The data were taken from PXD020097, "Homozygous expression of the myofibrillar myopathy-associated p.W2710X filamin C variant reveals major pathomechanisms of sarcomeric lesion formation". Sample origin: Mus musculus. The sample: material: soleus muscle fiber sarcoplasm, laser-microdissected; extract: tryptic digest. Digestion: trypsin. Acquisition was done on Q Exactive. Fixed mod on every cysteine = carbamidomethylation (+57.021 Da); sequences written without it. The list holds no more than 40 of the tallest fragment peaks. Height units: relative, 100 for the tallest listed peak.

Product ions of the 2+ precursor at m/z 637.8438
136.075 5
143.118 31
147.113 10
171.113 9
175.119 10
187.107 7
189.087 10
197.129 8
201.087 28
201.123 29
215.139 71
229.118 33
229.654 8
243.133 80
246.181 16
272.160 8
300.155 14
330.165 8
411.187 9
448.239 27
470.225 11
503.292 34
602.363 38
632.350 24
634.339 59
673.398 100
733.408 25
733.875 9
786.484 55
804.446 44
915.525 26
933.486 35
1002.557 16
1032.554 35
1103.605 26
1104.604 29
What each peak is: 143.118 (internal AV-28), 147.113 (y1), 171.113 (internal AV), 187.107 (internal VS), 201.087 (internal EA), 201.123 (internal EV-28), 215.139 (a2), 229.118 (internal EV), 243.133 (b2), 246.181 (y2), 300.155 (internal VEA), 448.239 (y4), 634.339 (y6), 733.408 (y7), 804.446 (y8), 933.486 (y9), 1032.554 (y10)
Likeliest peptide: LEVEAVSVSDVK
Confidence in the match: near certain
Modified residues: none
Chemical formula: C55H95N13O21
Mass error: -2.7 ppm
Taxon: Mus musculus
Observed mass: 1273.673 Da
Residues the ladder does not order: L1-E2, S7-V8, S9-D10